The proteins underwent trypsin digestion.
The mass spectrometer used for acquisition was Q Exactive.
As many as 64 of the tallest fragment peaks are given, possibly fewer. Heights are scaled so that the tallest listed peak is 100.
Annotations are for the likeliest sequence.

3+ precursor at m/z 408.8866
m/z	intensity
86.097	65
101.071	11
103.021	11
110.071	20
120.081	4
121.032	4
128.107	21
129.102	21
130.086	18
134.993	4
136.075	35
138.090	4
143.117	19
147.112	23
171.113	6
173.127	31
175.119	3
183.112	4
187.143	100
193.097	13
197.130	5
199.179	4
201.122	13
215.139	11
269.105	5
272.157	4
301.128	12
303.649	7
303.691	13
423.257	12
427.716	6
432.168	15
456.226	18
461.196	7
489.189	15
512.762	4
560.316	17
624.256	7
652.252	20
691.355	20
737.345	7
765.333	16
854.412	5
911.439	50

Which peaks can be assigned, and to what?
m/z 147.112: y1
m/z 423.257: y3
m/z 560.316: y4
m/z 691.355: y5
m/z 854.412: y6
m/z 427.716: y6^2
m/z 911.439: y7
m/z 456.226: y7^2
m/z 512.762: y8^2
m/z 201.122: b2
m/z 129.102: y1-H2O
m/z 130.086: y1-NH3
m/z 183.112: b2-H2O
m/z 173.127: a2
m/z 143.117: int(LG-CO)
m/z 171.113: int(LG)
m/z 187.143: int(TL-CO)
m/z 215.139: int(TL)
m/z 269.105: int(MH)
m/z 272.157: int(TLG)
m/z 301.128: int(HY)
m/z 432.168: int(YMH)
m/z 489.189: int(GYMH)
m/z 86.097: immonium L/I
m/z 110.071: immonium H
m/z 136.075: immonium Y

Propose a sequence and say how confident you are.
VTLGYMHYLK
Estimated probability: 0.99
Competing matches: n/a

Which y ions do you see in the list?
y1, y3, y4, y5, y6, y7 and y8.

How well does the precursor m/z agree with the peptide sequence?
Computed m/z 408.8864, giving +0.6 ppm error.